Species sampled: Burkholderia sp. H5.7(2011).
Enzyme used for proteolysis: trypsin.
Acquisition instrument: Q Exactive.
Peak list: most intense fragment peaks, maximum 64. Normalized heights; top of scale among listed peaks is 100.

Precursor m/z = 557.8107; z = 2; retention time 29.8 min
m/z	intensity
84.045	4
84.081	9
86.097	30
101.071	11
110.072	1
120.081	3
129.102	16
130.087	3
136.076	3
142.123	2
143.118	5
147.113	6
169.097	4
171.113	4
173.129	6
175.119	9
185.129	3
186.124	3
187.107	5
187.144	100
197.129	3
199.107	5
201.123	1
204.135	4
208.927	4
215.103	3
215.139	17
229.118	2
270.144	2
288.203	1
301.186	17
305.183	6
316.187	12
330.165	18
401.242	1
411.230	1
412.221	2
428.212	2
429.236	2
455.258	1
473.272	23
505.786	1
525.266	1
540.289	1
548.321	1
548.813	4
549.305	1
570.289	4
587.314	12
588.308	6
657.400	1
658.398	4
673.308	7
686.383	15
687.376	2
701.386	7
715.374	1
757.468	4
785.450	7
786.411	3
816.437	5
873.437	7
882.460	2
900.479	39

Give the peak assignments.
147.113 is y1, 204.135 is y2, 305.183 is y3, 473.272 is y5, 587.314 is y6, 686.383 is y7, 785.450 is y8, 900.479 is y9, 215.139 is b2, 330.165 is b3, 429.236 is b4, 129.102 is y1-H2O, 130.087 is y1-NH3, 186.124 is y2-H2O, 187.107 is y2-NH3, 455.258 is y5-H2O, 570.289 is y6-NH3, 197.129 is b2-H2O, 187.144 is a2, 401.242 is a4, 169.097 is int(PA), 201.123 is int(ID-CO), 215.103 is int(DV), 229.118 is int(ID), 270.144 is int(PAT), 428.212 is int(DVVN), 84.081 is immonium K-NH3, 86.097 is immonium L/I

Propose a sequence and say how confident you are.
TIDVVNPATGK [confident, 99%]